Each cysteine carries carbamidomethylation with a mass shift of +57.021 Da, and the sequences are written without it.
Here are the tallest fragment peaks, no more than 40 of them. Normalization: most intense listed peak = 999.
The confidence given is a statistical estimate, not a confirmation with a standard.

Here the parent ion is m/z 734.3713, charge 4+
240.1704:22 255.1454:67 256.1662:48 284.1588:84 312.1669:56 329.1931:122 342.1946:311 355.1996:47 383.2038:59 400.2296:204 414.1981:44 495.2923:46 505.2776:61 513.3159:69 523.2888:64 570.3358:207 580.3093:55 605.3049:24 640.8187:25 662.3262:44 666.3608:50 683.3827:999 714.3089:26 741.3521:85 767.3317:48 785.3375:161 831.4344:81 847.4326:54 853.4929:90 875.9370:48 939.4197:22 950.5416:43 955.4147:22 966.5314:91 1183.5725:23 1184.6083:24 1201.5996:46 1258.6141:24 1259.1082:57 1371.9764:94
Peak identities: 329.1931 = y3 | 400.2296 = y4 | 513.3159 = y5 | 570.3358 = y6 | 683.3827 = y7 | 342.1946 = y7++ | 853.4929 = y9 | 966.5314 = y10 | 875.9370 = y19++ | 523.2888 = b6 | 580.3093 = b7 | 831.4344 = b10 | 1184.6083 = b14 | 255.1454 = y2-NH3 | 312.1669 = y3-NH3 | 383.2038 = y4-NH3 | 666.3608 = y7-NH3 | 505.2776 = b6-H2O | 1259.1082 = b29-H2O++ | 495.2923 = a6 | 284.1588 = int. P(+15.99)GL | 355.1996 = int. AP(+15.99)GL | 414.1981 = int. P(+15.99)GDK
Possible peptides:
1) GPTGPIGPPGPAGQP(+15.99)GDKGEGGAP(+15.99)GLP(+15.99)GIAGPR (30%)

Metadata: Biological source: Homo sapiens. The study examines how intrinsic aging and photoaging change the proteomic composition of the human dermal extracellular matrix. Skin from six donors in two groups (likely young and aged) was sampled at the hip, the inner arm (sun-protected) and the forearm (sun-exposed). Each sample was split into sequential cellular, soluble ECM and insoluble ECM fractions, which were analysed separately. Sample conditions: material: skin, inner arm (sun-protected); extract: insoluble ECM fraction (CNBr digest). Digestion enzyme: trypsin. Acquisition: HCD on LTQ Orbitrap Velos.